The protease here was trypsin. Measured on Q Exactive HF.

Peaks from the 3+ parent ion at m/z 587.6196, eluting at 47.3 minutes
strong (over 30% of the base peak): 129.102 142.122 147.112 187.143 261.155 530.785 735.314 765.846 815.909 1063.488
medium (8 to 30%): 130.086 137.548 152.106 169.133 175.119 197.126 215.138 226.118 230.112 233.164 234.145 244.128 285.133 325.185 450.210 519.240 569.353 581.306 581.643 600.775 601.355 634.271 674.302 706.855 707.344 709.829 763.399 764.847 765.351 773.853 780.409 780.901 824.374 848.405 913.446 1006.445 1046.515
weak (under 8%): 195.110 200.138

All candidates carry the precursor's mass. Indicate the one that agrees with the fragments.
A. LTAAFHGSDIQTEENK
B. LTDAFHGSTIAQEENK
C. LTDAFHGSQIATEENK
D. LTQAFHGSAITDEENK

Choose D, LTQAFHGSAITDEENK.

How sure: very strong
Identified fragments: 147.112 is y(1), 261.155 is y(2), 519.240 is y(4), 634.271 is y(5), 735.314 is y(6), 848.405 is y(7), 1063.488 is y(10), 600.775 is y(11)++, 674.302 is y(12)++, 709.829 is y(13)++, 773.853 is y(14)++, 824.374 is y(15)++, 215.138 is b(2), 913.446 is b(9), 129.102 is y(1)-H2O, 130.086 is y(1)-NH3, 244.128 is y(2)-NH3, 764.847 is y(14)-H2O++, 765.351 is y(14)-NH3++, 197.126 is b(2)-H2O, 325.185 is b(3)-H2O, 187.143 is a(2), 230.112 is internal-TQ, 285.133 is internal-FH, 765.846 is y(14)-NH3++ M+1